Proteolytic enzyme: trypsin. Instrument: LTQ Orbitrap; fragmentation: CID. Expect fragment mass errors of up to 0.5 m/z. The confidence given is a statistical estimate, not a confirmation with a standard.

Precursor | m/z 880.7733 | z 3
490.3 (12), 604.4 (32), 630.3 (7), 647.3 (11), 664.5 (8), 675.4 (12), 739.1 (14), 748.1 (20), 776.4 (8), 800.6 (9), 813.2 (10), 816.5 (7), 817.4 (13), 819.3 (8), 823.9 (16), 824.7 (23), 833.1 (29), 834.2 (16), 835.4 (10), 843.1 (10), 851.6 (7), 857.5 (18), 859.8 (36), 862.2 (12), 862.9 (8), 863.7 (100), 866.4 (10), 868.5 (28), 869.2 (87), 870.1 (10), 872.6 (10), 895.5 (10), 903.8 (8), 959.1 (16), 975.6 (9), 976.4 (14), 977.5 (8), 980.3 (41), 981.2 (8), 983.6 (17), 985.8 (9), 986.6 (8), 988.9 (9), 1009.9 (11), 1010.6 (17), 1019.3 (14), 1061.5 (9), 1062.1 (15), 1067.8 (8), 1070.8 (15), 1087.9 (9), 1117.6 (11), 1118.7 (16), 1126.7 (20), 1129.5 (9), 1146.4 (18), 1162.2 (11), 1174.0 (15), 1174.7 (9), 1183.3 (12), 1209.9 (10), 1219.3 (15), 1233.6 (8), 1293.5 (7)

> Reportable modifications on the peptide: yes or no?
Negative.

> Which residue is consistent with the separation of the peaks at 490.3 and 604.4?
A difference of 114.1 is observed; it matches asparagine (N), residue mass 114.0.

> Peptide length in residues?
Residue count: 25.

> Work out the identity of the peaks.
490.3 -> y4, 604.4 -> y5, 647.3 -> b13^2 or b6-NH3, 675.4 -> y6, 748.1 -> y13^2, 776.4 -> y7, 816.5 -> b8-H2O, 819.3 -> b16^2, 833.1 -> y15^2, 868.5 -> y16^2, 903.8 -> y17^2, 976.4 -> b10, 977.5 -> b10+i, 983.6 -> b19^2, 988.9 -> y19^2, 1070.8 -> y20^2, 1117.6 -> y10, 1126.7 -> b22^2, 1146.4 -> b12, 1183.3 -> b23^2, 1233.6 -> b24^2, 1293.5 -> b13

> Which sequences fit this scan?
ANNSNYGLAAGIFTENLNTANTLTR (0.99)

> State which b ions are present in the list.
b10, b12, b13, b16, b19, b22, b23 and b24.